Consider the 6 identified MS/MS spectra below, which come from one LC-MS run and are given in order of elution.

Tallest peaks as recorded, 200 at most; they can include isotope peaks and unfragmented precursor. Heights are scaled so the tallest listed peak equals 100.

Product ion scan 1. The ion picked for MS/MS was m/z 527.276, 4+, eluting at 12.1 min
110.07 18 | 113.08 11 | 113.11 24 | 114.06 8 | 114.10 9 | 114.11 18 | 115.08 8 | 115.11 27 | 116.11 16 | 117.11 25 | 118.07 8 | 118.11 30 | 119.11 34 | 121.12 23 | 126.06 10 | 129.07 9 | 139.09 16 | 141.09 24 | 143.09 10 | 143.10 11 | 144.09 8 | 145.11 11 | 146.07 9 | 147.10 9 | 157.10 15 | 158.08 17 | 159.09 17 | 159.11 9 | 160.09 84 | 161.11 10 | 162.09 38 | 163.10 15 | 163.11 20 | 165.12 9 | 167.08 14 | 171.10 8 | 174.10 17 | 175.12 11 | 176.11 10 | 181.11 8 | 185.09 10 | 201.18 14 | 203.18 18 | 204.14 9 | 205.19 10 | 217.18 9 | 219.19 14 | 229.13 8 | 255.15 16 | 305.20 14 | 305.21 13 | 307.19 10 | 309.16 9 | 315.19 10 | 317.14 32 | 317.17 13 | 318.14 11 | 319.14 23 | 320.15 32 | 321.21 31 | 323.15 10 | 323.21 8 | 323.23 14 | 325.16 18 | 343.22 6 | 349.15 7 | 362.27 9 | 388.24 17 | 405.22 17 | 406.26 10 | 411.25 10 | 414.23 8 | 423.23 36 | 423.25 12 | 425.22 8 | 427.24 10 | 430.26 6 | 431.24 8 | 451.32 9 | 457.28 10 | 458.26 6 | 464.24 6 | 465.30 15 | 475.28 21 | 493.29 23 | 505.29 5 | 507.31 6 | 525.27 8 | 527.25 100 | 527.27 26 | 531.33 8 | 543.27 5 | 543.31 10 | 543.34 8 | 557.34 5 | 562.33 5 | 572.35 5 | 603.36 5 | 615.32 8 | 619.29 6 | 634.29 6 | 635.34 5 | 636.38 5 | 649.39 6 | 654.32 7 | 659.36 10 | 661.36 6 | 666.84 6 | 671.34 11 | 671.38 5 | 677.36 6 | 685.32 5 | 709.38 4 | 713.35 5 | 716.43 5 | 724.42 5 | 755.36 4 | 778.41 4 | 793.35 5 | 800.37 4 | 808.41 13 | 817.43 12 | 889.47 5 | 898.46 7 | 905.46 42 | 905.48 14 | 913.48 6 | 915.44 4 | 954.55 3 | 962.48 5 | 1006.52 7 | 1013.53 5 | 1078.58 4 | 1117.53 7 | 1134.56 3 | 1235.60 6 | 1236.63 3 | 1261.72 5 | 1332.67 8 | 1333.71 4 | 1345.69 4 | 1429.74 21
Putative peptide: [+304.2054]-TSPSPPTQTPHQEAAPR (near certain)
Elemental formula: C83[13C]7H144N27[15N]O30 | Calculated monoisotopic mass: 2105.0808 Da | Intensity explained: 28% | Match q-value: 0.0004 | Source protein: Anion exchange protein 2 (Slc4a2, P13808) | Observed mass: 2105.075 Da | Residues whose order the peaks leave open: P3-S4, Q12-P16
Annotated peaks:
ion	m/z
Imm-H	110.07
tag reporter	113.11
tag reporter	114.11
tag reporter	115.11
tag reporter	116.11
tag reporter	117.11
tag reporter	118.11
tag reporter	119.11
tag reporter	121.12
y1	175.12
y2-NH3	255.15
whole tag	305.21
b1	406.26
a2	465.30
b2-H2O	475.28
b2	493.29
precursor++++	527.27
y6-NH3	654.32
b4-H2O	659.36
y12++	666.84
y6	671.34
b4	677.36
b11-H2O++	709.38
y7	808.41
y8	905.46
y9	1006.52
y10-NH3	1117.53
y10	1134.56
y11	1235.60
y12	1332.67
y13	1429.74

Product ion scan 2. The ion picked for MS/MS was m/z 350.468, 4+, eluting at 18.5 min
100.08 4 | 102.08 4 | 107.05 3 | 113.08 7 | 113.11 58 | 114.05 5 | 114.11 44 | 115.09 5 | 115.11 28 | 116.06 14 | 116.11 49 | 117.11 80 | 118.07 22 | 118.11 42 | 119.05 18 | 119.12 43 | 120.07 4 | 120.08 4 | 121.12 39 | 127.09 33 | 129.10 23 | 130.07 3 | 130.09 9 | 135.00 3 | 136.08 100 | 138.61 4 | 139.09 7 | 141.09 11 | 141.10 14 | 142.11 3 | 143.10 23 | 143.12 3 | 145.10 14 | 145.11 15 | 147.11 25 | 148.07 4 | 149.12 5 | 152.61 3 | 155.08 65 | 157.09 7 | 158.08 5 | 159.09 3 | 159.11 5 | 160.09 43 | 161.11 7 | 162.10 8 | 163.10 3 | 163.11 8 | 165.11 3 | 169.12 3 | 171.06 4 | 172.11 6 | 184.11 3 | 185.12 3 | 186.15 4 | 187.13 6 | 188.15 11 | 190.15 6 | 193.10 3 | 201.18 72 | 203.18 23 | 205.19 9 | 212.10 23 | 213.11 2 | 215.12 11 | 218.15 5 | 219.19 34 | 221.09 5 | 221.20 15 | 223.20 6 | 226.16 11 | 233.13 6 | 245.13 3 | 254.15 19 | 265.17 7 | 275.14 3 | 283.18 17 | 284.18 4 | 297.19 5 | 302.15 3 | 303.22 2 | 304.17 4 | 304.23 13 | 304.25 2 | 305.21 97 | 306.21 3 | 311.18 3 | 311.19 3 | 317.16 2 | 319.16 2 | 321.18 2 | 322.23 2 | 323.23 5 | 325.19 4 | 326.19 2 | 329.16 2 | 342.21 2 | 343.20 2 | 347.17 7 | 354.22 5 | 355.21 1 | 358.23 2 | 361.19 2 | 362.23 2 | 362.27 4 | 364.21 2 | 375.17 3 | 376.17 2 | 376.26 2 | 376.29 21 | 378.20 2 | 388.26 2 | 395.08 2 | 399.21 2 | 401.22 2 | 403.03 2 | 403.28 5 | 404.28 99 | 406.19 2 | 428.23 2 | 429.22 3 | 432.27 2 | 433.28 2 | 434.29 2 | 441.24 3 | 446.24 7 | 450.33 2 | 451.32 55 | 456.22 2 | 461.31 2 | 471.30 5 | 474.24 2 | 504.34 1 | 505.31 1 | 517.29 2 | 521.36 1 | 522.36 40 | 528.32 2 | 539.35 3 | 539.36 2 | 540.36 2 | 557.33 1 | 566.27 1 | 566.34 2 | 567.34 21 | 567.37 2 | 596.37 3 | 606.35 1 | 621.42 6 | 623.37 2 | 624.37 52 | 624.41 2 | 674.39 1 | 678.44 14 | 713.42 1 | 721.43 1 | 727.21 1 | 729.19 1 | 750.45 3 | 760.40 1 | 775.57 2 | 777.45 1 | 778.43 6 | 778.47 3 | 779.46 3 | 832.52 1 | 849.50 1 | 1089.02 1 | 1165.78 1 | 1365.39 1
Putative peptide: [+304.2054]-VYGPGVAK[+304.2054] (near certain)
Elemental formula: C51[13C]14H107N15[15N]2O16 | Calculated monoisotopic mass: 1397.8492 Da | Intensity explained: 51% | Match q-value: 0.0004 | Source protein: Filamin-A (Flna, Q8BTM8) | Observed mass: 1397.843 Da | Residues whose order the peaks leave open: none
Annotated peaks:
ion	m/z
tag reporter	113.11
tag reporter	114.11
tag reporter	115.11
tag reporter	116.11
tag reporter	117.11
tag reporter	118.11
tag reporter	119.12
tag reporter	121.12
Imm-Y	136.08
int(GPG)	212.10
int(PGV)	254.15
whole tag	305.21
whole tag isotope	306.21
int(YGPG)	375.17
a1	376.29
b1	404.28
y1-NH3	434.29
y1	451.32
y2-H2O	504.34
y2	522.36
a2	539.35
b2	567.34
a3	596.37
b3-H2O	606.35
y3	621.42
b3	624.37
y4	678.44
b4	721.43
a5	750.45
b5	778.43
y6	832.52

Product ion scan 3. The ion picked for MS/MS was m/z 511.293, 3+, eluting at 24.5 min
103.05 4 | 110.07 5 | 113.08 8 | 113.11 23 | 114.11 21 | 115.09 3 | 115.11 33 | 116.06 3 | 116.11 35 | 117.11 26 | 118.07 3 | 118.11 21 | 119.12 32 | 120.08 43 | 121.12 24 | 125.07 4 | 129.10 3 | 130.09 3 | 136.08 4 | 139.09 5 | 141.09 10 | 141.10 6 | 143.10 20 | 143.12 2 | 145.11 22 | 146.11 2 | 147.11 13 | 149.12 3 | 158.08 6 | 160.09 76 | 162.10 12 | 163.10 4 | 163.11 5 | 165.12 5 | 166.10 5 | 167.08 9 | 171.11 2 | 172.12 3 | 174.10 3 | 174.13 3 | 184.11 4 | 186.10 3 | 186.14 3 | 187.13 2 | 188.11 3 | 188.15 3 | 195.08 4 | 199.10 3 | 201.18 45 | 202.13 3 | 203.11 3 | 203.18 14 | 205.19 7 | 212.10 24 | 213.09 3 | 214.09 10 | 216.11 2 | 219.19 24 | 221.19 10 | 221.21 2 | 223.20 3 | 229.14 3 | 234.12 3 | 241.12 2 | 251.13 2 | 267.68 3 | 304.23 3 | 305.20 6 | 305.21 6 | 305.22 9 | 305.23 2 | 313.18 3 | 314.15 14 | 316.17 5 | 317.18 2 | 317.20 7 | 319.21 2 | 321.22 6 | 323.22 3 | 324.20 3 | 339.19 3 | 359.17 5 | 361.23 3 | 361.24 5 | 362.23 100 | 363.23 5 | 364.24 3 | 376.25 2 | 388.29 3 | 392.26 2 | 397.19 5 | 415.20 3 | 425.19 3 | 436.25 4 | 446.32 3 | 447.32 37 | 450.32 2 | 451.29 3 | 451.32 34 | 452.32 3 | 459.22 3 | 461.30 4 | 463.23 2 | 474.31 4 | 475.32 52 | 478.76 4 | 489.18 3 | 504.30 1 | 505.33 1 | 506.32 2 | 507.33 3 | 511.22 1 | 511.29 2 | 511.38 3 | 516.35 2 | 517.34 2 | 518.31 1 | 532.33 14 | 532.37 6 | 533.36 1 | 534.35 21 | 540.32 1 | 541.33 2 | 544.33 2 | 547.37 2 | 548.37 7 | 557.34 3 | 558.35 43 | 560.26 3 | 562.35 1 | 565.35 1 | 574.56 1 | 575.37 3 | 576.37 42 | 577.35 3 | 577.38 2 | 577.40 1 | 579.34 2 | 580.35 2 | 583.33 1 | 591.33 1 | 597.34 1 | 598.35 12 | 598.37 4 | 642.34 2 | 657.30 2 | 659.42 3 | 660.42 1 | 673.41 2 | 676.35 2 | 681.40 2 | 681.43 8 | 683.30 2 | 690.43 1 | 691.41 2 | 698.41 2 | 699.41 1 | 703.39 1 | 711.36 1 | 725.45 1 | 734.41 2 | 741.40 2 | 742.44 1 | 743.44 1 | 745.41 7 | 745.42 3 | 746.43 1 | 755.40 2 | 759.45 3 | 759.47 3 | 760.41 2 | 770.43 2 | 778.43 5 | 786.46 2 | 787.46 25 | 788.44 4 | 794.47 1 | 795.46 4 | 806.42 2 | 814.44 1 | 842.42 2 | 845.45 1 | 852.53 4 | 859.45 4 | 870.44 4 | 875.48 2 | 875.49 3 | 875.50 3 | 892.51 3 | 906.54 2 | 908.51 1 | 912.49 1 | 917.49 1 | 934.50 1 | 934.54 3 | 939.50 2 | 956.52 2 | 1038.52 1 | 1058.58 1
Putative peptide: [+304.2054]-GITPNFM[+15.9949]K[+304.2054] (near certain)
Elemental formula: C55[13C]14H114N16[15N]2O18S | Calculated monoisotopic mass: 1530.8690 Da | Intensity explained: 44% | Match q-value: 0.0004 | Source protein: Mitochondrial adenyl nucleotide antiporter SLC25A24 (Slc25a24, Q8BMD8) | Observed mass: 1530.857 Da | Residues whose order the peaks leave open: none
Annotated peaks:
ion	m/z
tag reporter	113.11
tag reporter	114.11
tag reporter	115.11
tag reporter	116.11
tag reporter	117.11
tag reporter	118.11
tag reporter	119.12
tag reporter	121.12
int(PNF)	359.17
b1	362.23
b1 isotope	363.23
a2	447.32
y1	451.32
y1 isotope	452.32
b2	475.32
y5++	478.76
precursor+++	511.29
y2-CH4SO	534.35
a3	548.37
b3-H2O	558.35
b3	576.37
y2	598.35
b4	673.41
y3	745.42
b5-NH3	770.43
b5	787.46
y4-CH4SO	795.46
y4-NH3	842.42
y4	859.45
y5-CH4SO	892.51
b6-NH3	917.49
b6	934.54
y5-NH3	939.50
y5	956.52

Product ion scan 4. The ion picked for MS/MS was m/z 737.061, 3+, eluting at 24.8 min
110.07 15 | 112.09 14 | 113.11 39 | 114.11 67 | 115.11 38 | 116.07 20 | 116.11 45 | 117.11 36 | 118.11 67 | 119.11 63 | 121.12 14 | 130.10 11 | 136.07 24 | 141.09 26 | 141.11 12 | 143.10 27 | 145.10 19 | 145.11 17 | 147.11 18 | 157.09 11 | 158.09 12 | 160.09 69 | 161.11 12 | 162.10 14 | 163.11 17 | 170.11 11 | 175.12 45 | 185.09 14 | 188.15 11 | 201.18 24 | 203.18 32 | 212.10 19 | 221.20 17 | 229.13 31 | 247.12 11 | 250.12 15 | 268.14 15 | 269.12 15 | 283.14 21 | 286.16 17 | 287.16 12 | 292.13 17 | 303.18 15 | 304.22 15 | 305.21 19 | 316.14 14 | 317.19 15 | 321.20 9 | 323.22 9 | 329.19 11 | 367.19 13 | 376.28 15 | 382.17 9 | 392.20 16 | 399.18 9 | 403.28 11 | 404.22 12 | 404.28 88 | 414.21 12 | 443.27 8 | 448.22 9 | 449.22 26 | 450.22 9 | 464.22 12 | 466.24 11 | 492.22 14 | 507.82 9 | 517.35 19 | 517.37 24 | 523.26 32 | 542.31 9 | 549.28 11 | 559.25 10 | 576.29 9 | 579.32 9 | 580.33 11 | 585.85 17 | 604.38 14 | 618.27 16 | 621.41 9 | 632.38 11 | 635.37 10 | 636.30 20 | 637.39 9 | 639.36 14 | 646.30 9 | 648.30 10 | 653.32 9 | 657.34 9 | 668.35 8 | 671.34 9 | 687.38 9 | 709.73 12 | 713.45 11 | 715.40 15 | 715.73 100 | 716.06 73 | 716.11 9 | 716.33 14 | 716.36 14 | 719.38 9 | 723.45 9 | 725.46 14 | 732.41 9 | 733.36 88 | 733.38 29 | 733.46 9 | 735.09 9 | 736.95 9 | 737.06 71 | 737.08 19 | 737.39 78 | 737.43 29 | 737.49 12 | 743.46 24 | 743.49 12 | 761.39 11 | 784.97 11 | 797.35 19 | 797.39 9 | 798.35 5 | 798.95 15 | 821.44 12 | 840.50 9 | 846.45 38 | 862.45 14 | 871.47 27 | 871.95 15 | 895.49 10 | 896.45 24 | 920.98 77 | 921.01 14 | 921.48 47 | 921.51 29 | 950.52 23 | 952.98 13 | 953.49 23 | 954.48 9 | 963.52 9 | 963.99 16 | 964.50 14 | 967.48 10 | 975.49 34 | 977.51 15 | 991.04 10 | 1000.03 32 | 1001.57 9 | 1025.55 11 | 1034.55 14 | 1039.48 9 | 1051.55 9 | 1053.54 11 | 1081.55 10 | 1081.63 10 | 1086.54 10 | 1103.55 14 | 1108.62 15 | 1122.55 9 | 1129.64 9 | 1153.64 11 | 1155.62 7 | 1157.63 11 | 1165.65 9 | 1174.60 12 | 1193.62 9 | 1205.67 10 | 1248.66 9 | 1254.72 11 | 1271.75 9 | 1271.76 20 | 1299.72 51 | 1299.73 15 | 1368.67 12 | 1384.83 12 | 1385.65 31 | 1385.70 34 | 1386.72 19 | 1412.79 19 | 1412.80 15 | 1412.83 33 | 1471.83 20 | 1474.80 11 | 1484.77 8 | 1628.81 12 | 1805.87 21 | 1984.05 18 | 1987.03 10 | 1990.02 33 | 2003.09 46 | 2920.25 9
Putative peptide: [+304.2054]-VLSRPNAQELPSM[+15.9949]YQR (very likely)
Elemental formula: C88[13C]7H157N28[15N]O29S | Calculated monoisotopic mass: 2208.1628 Da | Intensity explained: 34% | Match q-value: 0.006 | Source protein: Prohibitin-2 (Phb2, O35129) | Observed mass: 2208.161 Da | Residues whose order the peaks leave open: S3-Q8, P11-S12
Annotated peaks:
ion	m/z
tag reporter	113.11
tag reporter	114.11
tag reporter	115.11
tag reporter	116.11
tag reporter	117.11
tag reporter	118.11
tag reporter	119.11
tag reporter	121.12
Imm-Y	136.07
y1-NH3	158.09
y1	175.12
y2	303.18
whole tag	305.21
a1	376.28
y6++	399.18
b1	404.28
y3	466.24
b2	517.37
y4-CH4SO	549.28
b8++	585.85
y5-CH4SO	636.30
precursor-CH4SO+++	715.73
precursor-CH4SO+++ isotope	716.06
y12-H2O++	716.33
precursor+++	737.06
precursor+++ isotope	737.39
b4-NH3	743.46
y6	797.35
y6 isotope	798.35
b12++	798.95
y7-CH4SO	846.45
y8-CH4SO	975.49
y8	1039.48
y9-CH4SO	1103.55
b8-NH3	1153.64
b9	1299.73
a10	1384.83
b10	1412.83
y14-CH4SO	1628.81
y15	1805.87

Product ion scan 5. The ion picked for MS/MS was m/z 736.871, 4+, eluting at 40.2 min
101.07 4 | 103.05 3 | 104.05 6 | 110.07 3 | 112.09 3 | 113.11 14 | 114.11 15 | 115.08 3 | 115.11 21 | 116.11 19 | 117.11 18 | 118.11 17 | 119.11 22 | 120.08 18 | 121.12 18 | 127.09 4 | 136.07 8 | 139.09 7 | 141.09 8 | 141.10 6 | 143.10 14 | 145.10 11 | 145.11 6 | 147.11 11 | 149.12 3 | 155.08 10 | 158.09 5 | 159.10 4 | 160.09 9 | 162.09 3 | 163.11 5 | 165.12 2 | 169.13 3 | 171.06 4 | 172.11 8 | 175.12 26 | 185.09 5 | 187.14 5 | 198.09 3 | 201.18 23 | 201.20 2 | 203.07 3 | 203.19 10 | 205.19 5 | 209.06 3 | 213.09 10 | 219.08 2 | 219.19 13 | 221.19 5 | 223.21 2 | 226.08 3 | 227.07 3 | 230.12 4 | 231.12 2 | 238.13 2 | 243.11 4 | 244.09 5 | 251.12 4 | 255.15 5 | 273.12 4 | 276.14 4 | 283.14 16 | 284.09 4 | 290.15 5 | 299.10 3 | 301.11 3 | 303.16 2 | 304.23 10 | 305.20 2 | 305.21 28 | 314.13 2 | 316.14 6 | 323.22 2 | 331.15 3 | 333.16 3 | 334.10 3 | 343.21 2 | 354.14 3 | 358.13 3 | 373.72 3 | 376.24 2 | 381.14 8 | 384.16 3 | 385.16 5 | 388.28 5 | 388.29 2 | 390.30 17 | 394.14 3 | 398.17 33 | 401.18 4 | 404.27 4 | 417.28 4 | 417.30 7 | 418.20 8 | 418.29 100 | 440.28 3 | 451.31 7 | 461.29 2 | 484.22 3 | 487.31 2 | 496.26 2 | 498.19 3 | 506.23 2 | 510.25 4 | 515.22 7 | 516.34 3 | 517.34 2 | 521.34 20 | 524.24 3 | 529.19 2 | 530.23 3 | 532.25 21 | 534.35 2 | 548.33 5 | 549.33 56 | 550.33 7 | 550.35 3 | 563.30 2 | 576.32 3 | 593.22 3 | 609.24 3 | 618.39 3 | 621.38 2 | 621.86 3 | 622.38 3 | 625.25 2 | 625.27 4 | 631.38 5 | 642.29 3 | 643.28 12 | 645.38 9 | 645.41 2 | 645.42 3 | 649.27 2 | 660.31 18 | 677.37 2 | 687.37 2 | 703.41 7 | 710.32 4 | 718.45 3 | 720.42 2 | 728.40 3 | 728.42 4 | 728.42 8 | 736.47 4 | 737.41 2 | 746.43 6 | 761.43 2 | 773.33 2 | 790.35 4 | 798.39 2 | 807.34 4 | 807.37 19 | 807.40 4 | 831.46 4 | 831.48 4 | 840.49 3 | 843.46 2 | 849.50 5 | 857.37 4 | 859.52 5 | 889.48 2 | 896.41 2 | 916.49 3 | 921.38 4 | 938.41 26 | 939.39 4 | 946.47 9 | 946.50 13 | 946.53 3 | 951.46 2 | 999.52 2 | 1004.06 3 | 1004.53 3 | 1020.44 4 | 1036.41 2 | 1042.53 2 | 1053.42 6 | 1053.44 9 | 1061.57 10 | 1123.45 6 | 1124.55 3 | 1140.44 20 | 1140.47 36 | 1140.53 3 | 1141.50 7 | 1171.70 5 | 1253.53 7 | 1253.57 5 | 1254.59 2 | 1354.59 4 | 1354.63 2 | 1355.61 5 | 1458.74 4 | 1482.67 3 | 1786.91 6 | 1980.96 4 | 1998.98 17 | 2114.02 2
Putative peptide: [+304.2054]-LMPGQDPDK[+304.2054]TISDMFQNQDR (near certain)
Elemental formula: C111[13C]14H202N34[15N]2O41S2 | Calculated monoisotopic mass: 2943.4680 Da | Intensity explained: 56% | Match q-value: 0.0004 | Source protein: Peptidyl-prolyl cis-trans isomerase FKBP10 (Fkbp10, Q61576) | Observed mass: 2943.455 Da | Residues whose order the peaks leave open: P3-G4
Annotated peaks:
ion	m/z
Imm-Q	101.07
Imm-M	104.05
Imm-R-NH3	112.09
tag reporter	113.11
tag reporter	114.11
tag reporter	115.11
tag reporter	116.11
tag reporter	117.11
tag reporter	118.11
tag reporter	119.11
tag reporter	121.12
int(PG-CO)	127.09
int(PG)	155.08
y1	175.12
int(DP-CO)	185.09
int(SD)	203.07
int(DP)	213.09
int(QN)	243.11
int(QD)	244.09
y2-NH3	273.12
int(FQ)	276.14
int(PGQ)	283.14
y2	290.15
int(GQD)	301.11
whole tag	305.21
a1	390.30
int(DMF)	394.14
int(PGQD)	398.17
y3-NH3	401.18
y3	418.20
b1	418.29
y4-NH3	515.22
a2	521.34
y4	532.25
b2	549.33
b2 isotope	550.33
a3	618.39
y5-H2O	642.29
y5-NH3	643.28
y5	660.31
b4	703.41
y6-NH3	790.35
y6	807.37
b5	831.48
int(PDK[+304.2054]TI)	859.52
y7-NH3	921.38
y7	938.41
b6	946.50
b12++	946.53
y13++	951.46
y8-NH3	1036.41
y8	1053.44
y9-NH3	1123.45
y9	1140.47
y10	1253.57
y11	1354.59
y12	1786.91
y14-H2O	1980.96
y14	1998.98
y15	2114.02

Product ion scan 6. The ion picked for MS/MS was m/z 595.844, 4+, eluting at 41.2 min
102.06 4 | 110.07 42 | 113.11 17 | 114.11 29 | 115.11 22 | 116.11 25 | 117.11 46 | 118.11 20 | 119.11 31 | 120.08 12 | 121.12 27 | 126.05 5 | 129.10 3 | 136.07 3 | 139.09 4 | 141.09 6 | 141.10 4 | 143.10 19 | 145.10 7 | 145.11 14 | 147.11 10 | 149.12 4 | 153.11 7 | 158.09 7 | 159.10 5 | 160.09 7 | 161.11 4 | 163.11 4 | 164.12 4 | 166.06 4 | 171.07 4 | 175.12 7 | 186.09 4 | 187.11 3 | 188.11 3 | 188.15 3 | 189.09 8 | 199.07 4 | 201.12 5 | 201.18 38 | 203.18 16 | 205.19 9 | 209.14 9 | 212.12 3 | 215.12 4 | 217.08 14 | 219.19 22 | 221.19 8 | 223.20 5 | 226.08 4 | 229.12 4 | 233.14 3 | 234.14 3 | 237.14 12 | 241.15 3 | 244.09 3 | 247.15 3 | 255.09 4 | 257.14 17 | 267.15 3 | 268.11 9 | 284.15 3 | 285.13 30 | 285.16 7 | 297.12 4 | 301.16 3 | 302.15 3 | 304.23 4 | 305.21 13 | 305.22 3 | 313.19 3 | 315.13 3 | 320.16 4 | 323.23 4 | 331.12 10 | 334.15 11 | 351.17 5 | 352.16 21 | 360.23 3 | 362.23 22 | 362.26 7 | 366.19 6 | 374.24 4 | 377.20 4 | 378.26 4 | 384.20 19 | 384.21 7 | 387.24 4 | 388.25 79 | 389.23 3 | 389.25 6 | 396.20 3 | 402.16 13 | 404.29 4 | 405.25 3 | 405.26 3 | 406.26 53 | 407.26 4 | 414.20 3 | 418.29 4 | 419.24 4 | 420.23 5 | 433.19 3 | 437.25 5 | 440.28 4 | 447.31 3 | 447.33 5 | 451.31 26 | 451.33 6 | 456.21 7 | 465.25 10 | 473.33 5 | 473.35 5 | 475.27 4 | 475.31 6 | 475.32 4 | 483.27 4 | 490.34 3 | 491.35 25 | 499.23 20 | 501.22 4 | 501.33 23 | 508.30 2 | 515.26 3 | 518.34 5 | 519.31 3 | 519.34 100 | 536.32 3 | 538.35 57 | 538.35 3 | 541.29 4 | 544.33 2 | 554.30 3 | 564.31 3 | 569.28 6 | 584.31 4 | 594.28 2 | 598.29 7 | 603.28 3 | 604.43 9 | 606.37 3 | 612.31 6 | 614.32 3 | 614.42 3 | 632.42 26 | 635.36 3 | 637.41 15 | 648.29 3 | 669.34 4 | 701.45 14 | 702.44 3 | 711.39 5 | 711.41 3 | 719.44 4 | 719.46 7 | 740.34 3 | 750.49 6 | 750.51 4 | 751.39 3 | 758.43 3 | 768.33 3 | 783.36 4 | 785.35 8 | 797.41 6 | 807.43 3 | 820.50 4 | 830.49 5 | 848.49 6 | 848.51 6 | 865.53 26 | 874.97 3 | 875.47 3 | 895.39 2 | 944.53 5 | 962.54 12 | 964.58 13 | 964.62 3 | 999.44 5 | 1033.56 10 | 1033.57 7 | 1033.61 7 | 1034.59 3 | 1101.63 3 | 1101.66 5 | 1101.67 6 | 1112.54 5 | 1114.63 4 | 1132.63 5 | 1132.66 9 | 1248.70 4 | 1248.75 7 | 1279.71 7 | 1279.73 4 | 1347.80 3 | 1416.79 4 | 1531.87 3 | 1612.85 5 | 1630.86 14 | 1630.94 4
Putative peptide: [+304.2054]-TLISENAVFHVDLVSK[+304.2054] (near certain)
Elemental formula: C94[13C]14H178N26[15N]2O31 | Calculated monoisotopic mass: 2379.3623 Da | Intensity explained: 55% | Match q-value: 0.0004 | Source protein: Leucine--tRNA ligase, cytoplasmic (Lars1, Q8BMJ2) | Observed mass: 2379.347 Da | Residues whose order the peaks leave open: none
Annotated peaks:
ion	m/z
Imm-E	102.06
Imm-H	110.07
tag reporter	113.11
tag reporter	114.11
tag reporter	115.11
tag reporter	116.11
tag reporter	117.11
tag reporter	118.11
tag reporter	119.11
tag reporter	121.12
int(NA-CO)	158.09
int(NA)	186.09
int(VS)	187.11
int(SE-CO)	189.09
int(SE-H2O)	199.07
int(IS)	201.12
int(SE)	217.08
int(DL)	229.12
int(FH-CO)	257.14
int(FH)	285.13
int(ENA-H2O)	297.12
whole tag	305.21
int(ENA)	315.13
int(SEN)	331.12
a1	378.26
int(VFH)	384.20
int(SENA)	402.16
b1	406.26
b1 isotope	407.26
int(ENAV)	414.20
y1	451.31
int(VFHV)	483.27
a2	491.35
int(FHVD)	499.23
b2-H2O	501.33
b2	519.34
y2	538.35
a3	604.43
b3-H2O	614.42
b3	632.42
y3	637.41
b4-H2O	701.45
b4	719.46
y4	750.49
b11++	758.43
b12-NH3++	807.43
a5	820.50
b5-H2O	830.49
b5	848.51
y5	865.53
y13++	874.97
y13++ isotope	875.47
b6-H2O	944.53
b6	962.54
y6	964.58
b7	1033.57
b7 isotope	1034.59
y7	1101.66
b8-H2O	1114.63
b8	1132.66
y8	1248.75
b9	1279.71
y9	1347.80
b10	1416.79
b12-H2O	1612.85
b12	1630.86

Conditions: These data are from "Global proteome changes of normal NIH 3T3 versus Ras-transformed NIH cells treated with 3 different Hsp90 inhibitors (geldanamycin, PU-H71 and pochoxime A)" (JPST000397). The material is from Mus musculus. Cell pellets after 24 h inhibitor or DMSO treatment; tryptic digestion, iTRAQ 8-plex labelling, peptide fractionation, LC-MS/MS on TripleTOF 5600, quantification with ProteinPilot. Sample conditions: material: cultured fibroblast cells; time: 24 h treatment; medium: DMEM with 10% fetal bovine serum; mixed in run: normal NIH-3T3 and Ras-transformed NIH-3T3 cells treated with vehicle (DMSO), geldanamycin, PU-H71 or pochoxime A. Proteins were cut into peptides with trypsin. Which instrument? TripleTOF 5600.